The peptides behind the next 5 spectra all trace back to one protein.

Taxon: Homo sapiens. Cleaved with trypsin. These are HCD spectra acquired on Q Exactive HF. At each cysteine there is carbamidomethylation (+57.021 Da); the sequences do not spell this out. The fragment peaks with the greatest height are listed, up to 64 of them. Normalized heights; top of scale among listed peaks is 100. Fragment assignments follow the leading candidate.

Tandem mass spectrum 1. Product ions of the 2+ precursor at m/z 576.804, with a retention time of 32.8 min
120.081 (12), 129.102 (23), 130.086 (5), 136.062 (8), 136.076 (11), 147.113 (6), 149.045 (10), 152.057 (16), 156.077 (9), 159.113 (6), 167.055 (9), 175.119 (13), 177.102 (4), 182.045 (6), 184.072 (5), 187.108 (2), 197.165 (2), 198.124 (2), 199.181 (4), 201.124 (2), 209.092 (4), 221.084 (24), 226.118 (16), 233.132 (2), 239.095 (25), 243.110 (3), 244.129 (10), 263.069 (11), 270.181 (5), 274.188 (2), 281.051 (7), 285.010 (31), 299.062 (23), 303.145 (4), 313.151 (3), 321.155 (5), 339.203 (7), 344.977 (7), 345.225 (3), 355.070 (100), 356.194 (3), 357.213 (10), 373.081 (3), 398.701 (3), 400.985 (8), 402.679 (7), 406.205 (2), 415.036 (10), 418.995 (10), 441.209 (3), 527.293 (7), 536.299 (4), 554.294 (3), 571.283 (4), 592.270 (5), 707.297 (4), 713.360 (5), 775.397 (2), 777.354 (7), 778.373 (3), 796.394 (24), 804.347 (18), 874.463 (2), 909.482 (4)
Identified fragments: y1 +H (156.08); y2 +S (243.11); y3 +L (356.19); y5 +SQ (571.28); y7 +PQ (796.39); y7 2+ (398.70); y8 +L (909.48); b2 +DK (244.13); b3 +L (357.21); b2-H2O (226.12); b3-H2O (339.20)
Candidate peptides:
1) DKLPQSQLSH (near certain)

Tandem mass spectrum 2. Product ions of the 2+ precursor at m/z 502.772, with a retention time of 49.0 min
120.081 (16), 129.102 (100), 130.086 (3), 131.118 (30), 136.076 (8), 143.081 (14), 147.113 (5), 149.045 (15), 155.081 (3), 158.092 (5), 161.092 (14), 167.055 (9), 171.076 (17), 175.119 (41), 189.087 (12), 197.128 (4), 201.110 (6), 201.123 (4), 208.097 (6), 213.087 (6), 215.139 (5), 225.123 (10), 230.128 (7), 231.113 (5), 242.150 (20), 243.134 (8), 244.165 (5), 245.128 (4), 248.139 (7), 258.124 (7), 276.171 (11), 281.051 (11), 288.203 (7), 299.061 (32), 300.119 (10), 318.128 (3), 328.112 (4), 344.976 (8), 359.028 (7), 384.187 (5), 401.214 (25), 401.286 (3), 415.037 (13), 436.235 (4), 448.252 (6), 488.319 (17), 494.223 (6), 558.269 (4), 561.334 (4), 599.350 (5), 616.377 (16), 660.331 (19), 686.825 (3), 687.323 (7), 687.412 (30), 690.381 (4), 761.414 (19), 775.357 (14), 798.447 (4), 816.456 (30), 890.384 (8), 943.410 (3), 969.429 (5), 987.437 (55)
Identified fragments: y1 +R (175.12); y2 +L (288.20); y3 +L (401.29); y4 +S (488.32); y5 +Q (616.38); y6 +A (687.41); y7 +E (816.46); b2 +ST (189.09); b3 +E (318.13); y1-NH3 (158.09); y5-NH3 (599.35); y7-H2O (798.45); b2-H2O (171.08); b3-H2O (300.12); a2 (161.09)
Candidate peptides:
1) STEAQSLLR (near certain)

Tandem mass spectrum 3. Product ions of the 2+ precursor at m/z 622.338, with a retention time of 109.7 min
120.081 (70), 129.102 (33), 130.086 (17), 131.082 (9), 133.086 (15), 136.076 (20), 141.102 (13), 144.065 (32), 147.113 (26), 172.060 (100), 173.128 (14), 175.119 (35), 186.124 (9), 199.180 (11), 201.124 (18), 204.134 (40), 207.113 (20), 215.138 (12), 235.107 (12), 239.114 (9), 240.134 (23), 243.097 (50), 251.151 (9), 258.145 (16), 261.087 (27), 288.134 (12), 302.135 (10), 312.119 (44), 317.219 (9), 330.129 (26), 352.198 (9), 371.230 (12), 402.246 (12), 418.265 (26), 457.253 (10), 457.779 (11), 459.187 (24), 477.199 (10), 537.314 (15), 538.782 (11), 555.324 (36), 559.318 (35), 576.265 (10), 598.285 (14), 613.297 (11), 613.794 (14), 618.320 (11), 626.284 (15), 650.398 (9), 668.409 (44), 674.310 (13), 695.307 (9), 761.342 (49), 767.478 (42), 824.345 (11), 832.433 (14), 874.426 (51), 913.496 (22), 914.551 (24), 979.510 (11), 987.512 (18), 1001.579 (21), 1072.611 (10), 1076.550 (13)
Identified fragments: y1 +K (147.11); y2 +G (204.13); y3 +I (317.22); y4 +T (418.27); y5 +H (555.32); y6 +L (668.41); y7 +V (767.48); y8 +F (914.55); y8 2+ (457.78); y9 +S (1001.58); y10 +A (1072.61); b1 +(+42.01)-E (172.06); b2 +A (243.10); b3 +S (330.13); b4 +F (477.20); b5 +V (576.27); y1-H2O (129.10); y1-NH3 (130.09); y2-H2O (186.12); y5-H2O (537.31); y6-H2O (650.40); b3-H2O (312.12); b4-H2O (459.19); a1 (144.07); a3 (302.14); int SF-CO (207.11); int TI (215.14); int SF (235.11); int HT (239.11); int LH (251.15); int LHT (352.20); imm. F (120.08)
Candidate peptides:
1) (+42.01)-EASFVLHTIGK (very likely)

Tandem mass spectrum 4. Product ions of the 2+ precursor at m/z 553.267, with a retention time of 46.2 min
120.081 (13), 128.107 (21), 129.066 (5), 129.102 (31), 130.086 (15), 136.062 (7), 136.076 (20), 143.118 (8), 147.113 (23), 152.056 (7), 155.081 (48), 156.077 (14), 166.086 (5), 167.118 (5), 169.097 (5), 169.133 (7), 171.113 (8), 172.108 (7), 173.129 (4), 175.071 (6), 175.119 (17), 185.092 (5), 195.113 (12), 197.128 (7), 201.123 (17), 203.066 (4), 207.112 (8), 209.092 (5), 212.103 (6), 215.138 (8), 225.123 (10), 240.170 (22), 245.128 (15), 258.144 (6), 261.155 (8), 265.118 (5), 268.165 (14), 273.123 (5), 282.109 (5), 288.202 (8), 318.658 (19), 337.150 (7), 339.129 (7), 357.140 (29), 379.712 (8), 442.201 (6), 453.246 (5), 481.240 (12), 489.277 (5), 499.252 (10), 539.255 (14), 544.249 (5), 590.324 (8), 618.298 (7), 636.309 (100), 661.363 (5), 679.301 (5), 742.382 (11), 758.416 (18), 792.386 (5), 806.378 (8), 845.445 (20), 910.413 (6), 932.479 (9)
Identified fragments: y1 +H (156.08); y5 (442.20); y6 +P (539.26); y7 +P (636.31); y7 2+ (318.66); b2 +DS (203.07); b4 +PG (357.14); y7-H2O (618.30); b3-H2O (282.11); b4-H2O (339.13); a2 (175.07); int PGI (268.17); int PPSAGA (481.24)
Candidate peptides:
1) DSPGIPPSAGAH (near certain)

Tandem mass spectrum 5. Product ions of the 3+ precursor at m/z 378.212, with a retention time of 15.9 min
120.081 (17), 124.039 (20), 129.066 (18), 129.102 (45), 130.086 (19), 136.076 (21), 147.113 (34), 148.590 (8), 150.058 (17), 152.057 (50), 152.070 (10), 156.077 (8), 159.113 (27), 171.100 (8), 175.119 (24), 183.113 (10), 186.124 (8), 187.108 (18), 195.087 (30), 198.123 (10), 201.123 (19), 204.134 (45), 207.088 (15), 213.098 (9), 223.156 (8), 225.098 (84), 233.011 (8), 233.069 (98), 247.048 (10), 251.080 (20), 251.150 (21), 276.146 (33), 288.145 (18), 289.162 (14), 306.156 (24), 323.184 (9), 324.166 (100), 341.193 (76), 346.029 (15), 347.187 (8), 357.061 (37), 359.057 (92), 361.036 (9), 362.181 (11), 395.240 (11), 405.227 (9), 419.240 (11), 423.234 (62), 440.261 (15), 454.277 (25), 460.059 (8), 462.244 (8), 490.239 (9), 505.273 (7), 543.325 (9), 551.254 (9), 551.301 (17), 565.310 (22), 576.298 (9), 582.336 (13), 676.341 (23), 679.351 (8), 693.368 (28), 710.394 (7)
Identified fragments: y1 +K (147.11); y2 +G (204.13); y3 +H (341.19); y3 2+ (171.10); y4 +L (454.28); y5 +Q (582.34); y6 +Q (710.39); b2 +HS (225.10); b3 +V (324.17); b4 +V (423.23); b6 +QQ (679.35); y1-H2O (129.10); y1-NH3 (130.09); y2-H2O (186.12); y2-NH3 (187.11); y3-H2O (323.18); y5-NH3 (565.31); y6-NH3 (693.37); y6-NH3 2+ (347.19); b2-H2O (207.09); b3-H2O (306.16); b4-H2O (405.23); a4 (395.24); int HG (195.09); int LH-CO (223.16); int LH (251.15)
Candidate peptides:
1) HSVVQQLHGK (near certain)

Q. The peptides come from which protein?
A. Ribosomal protein S6 kinase alpha-1 (RPS6KA1, Q15418).

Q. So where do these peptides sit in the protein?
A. STEAQSLLR (286-294), DSPGIPPSAGAH (362-373), HSVVQQLHGK (401-410), EASFVLHTIGK (511-521), DKLPQSQLSH (679-688).

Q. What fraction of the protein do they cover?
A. In residues: 52 of 735, or 7%.